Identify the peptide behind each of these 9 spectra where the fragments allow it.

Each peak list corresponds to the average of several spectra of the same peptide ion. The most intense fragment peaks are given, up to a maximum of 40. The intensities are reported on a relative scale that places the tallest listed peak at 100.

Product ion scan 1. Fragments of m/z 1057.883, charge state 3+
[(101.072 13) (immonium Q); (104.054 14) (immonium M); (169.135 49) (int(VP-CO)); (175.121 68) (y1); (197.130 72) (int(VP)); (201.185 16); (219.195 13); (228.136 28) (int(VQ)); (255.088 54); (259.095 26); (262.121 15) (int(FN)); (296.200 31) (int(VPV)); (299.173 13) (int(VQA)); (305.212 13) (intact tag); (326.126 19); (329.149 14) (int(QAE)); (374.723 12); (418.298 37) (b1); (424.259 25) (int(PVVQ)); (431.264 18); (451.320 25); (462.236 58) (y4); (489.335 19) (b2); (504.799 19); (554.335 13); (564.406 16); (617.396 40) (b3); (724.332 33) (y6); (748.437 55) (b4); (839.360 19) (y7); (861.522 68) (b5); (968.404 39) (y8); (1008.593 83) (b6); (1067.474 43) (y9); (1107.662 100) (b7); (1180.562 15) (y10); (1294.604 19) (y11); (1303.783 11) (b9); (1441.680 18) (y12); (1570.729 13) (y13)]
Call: [iTRAQ8plex]-IAQMIFVPVVQAEFNLVEDFDATDR (99%)
Matched intensity: 82%; Order not fixed by the main ion series: P8-V9, V10-A12, F20-D21, A22-D24

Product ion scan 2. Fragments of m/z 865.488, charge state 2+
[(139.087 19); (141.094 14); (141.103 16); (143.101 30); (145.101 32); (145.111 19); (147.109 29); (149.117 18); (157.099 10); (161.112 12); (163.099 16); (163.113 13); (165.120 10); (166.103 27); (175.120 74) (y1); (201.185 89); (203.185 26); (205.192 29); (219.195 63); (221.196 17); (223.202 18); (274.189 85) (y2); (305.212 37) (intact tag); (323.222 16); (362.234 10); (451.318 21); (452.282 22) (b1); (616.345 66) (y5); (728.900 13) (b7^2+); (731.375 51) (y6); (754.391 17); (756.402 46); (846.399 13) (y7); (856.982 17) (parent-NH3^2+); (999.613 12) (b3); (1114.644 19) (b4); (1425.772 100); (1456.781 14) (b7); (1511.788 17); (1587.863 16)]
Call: [iTRAQ8plex]-FK[iTRAQ8plex]DDVNEVR (99%)
Matched intensity: 36%; Order not fixed by the main ion series: V5-E7

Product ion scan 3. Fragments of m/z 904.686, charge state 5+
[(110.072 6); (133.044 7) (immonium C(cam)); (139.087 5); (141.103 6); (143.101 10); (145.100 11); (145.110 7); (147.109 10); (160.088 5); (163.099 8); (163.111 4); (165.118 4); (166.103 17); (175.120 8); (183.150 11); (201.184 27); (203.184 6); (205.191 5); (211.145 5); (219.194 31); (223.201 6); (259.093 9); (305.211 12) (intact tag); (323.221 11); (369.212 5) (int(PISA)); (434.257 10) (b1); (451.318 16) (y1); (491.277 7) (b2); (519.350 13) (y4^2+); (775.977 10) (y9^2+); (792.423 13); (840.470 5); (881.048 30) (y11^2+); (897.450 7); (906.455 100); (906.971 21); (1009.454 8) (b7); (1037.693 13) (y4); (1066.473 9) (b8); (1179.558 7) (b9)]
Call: [iTRAQ8plex]-EGVC[Carbamidomethyl]GSDGLNMN[Deamidated]GK[iTRAQ8plex]N[Deamidated]GLAC[Carbamidomethyl]ITPISALNQPGK[iTRAQ8plex]K[iTRAQ8plex] (70%) / [iTRAQ8plex]-EGVC[Carbamidomethyl]GSDGLN[Deamidated]MN[Deamidated]GK[iTRAQ8plex]NGLAC[Carbamidomethyl]ITPISALNQPGK[iTRAQ8plex]K[iTRAQ8plex] (10%) / [iTRAQ8plex]-EGVC[Carbamidomethyl]GSDGLN[Deamidated]MNGK[iTRAQ8plex]N[Deamidated]GLAC[Carbamidomethyl]ITPISALNQPGK[iTRAQ8plex]K[iTRAQ8plex] (10%)

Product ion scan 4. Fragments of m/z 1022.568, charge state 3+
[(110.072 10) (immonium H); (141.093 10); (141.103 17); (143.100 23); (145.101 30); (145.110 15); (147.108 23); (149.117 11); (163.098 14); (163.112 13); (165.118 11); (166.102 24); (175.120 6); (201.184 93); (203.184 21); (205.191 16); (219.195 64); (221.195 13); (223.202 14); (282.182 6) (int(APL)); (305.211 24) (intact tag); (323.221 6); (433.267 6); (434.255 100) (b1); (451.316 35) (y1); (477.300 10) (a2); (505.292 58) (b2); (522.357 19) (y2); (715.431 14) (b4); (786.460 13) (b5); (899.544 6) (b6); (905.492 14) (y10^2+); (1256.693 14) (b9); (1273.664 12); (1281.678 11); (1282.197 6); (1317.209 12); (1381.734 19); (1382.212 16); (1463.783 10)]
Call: [iTRAQ8plex]-EAPLAIELDHDK[iTRAQ8plex]VMNMQAK[iTRAQ8plex] (90%)
Matched intensity: 39%; Order not fixed by the main ion series: P3-L4, E7-D9, H10-Q17

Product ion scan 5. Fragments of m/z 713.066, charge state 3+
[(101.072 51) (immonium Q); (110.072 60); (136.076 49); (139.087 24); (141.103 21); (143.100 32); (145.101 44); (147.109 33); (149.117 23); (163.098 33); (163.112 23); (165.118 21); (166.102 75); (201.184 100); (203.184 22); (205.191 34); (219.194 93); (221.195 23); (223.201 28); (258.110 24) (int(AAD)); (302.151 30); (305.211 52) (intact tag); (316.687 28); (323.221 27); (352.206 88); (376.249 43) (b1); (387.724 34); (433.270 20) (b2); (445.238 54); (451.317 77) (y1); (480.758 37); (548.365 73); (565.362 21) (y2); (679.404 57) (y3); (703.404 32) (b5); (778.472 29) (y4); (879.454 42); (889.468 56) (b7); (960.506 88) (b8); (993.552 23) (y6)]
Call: [iTRAQ8plex]-AGAQAADALASQVNNK[iTRAQ8plex] (99%)
Matched intensity: 33%; Order not fixed by the main ion series: A3-A5, A6-D7, L9-A10, S11-Q12

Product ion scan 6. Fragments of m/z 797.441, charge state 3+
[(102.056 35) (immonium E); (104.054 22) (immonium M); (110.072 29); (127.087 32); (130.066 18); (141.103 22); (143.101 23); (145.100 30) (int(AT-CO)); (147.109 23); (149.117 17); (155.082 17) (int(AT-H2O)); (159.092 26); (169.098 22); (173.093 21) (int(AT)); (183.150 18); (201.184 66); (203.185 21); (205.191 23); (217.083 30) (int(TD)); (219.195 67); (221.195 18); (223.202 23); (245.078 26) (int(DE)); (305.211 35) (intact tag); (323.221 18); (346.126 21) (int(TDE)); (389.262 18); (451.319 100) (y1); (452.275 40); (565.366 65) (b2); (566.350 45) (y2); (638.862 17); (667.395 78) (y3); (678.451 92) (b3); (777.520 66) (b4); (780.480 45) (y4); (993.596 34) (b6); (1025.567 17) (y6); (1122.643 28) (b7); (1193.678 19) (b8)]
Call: [iTRAQ8plex]-FLIVTDEATANMLTDK[iTRAQ8plex] (99%)
Matched intensity: 60%; Order not fixed by the main ion series: F1-L2, T5-D6, T9-A10, N11-M12

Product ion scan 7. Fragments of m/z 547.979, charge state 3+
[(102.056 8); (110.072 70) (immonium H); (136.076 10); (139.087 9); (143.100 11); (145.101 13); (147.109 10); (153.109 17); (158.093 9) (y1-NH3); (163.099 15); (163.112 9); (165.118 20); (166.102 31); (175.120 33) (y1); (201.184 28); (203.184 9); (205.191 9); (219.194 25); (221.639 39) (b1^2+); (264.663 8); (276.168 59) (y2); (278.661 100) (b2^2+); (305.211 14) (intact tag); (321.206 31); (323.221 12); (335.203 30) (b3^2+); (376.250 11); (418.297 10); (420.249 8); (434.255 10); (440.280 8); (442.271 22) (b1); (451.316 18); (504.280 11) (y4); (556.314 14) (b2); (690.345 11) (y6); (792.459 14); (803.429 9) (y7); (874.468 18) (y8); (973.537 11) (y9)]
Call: [iTRAQ8plex]-HNIVAIADIDTR (99%)
Matched intensity: 56%; Order not fixed by the main ion series: A7-D8, I9-D10

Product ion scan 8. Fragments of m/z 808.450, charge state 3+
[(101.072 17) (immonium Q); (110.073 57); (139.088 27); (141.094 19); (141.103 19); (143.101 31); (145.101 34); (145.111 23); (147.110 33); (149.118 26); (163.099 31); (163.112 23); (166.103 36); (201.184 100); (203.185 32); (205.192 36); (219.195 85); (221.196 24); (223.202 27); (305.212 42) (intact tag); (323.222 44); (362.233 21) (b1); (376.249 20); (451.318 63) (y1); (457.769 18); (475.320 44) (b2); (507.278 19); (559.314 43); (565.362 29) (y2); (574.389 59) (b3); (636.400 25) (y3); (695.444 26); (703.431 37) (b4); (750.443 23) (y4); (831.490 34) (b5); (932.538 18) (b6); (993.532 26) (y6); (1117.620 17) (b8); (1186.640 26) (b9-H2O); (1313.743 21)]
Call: [iTRAQ8plex]-GLVEQTNASLLNENANK[iTRAQ8plex] (99%)
Matched intensity: 36%; Order not fixed by the main ion series: N7-A8, S9-L11, N12-E13

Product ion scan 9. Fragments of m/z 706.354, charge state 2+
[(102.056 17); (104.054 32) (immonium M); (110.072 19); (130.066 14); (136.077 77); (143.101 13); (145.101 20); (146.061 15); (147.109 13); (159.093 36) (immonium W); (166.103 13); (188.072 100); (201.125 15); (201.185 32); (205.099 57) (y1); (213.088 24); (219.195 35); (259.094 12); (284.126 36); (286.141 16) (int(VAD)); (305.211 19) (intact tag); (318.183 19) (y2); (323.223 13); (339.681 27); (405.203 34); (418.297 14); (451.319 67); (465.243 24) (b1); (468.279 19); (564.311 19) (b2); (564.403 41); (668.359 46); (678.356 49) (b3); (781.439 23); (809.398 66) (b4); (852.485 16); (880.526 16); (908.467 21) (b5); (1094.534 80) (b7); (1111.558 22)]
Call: [iTRAQ8plex]-C[Carbamidomethyl]VNMVADLW (99%)
Matched intensity: 36%; Order not fixed by the main ion series: A6-D7

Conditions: Biological source: Escherichia coli. The spectra were recorded with HCD fragmentation.